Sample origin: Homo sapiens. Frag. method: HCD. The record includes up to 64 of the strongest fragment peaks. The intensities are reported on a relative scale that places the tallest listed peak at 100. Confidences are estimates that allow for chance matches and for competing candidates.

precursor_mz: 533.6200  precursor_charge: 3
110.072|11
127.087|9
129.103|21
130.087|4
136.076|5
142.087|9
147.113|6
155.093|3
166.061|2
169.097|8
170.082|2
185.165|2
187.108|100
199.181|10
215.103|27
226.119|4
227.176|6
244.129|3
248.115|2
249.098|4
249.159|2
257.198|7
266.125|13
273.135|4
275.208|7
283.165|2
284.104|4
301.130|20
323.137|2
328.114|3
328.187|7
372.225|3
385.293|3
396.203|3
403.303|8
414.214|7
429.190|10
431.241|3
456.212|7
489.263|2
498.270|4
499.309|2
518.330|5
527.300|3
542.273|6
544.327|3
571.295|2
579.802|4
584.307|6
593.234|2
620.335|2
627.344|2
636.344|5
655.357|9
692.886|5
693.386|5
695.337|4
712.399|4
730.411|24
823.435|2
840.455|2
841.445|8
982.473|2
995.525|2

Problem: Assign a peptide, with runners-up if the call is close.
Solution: {"DVILYHQPDDKKK": 0.90}

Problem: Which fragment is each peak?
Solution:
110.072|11 Imm-H
127.087|9 n/a
129.103|21 y1-H2O
130.087|4 y1-NH3
136.076|5 Imm-Y
142.087|9 n/a
147.113|6 y1
155.093|3 n/a
166.061|2 n/a
169.097|8 n/a
170.082|2 n/a
185.165|2 n/a
187.108|100 a2
199.181|10 int(IL-CO)
215.103|27 b2
226.119|4 int(QP)
227.176|6 int(IL)
244.129|3 int(DK)
248.115|2 n/a
249.098|4 n/a
249.159|2 n/a
257.198|7 y2-H2O
266.125|13 int(HQ)
273.135|4 int(YH-CO)
275.208|7 y2
283.165|2 n/a
284.104|4 n/a
301.130|20 int(YH)
323.137|2 n/a
328.114|3 int(PDD)
328.187|7 b3
372.225|3 int(DKK)
385.293|3 y3-H2O
396.203|3 n/a
403.303|8 y3
414.214|7 int(LYH)
429.190|10 int(YHQ)
431.241|3 n/a
456.212|7 int(PDDK)
489.263|2 y8-H2O++
498.270|4 y8++
499.309|2 n/a
518.330|5 y4
527.300|3 int(ILYH)
542.273|6 int(LYHQ)
544.327|3 n/a
571.295|2 n/a
579.802|4 y9++
584.307|6 int(PDDKK)
593.234|2 n/a
620.335|2 n/a
627.344|2 y10-H2O++
636.344|5 y10++
655.357|9 n/a
692.886|5 y11++
693.386|5 y11++ iso1
695.337|4 n/a
712.399|4 y6-H2O
730.411|24 y6
823.435|2 n/a
840.455|2 y7-H2O
841.445|8 y7-NH3
982.473|2 n/a
995.525|2 y8

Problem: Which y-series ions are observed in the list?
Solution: y1, y2, y3, y4, y6, y8, y9, y10 and y11.

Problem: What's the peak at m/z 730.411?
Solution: Peak m/z 730.411 -> y6: the last 6 residues (PDDKKK), charge 1+.

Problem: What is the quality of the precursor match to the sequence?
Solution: The calculated m/z equals 533.6227; accordingly, the error equals -5.1 ppm.

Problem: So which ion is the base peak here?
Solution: m/z 187.108 corresponds to a2, i.e. the first 2 residues (DV), charge 1+, minus CO.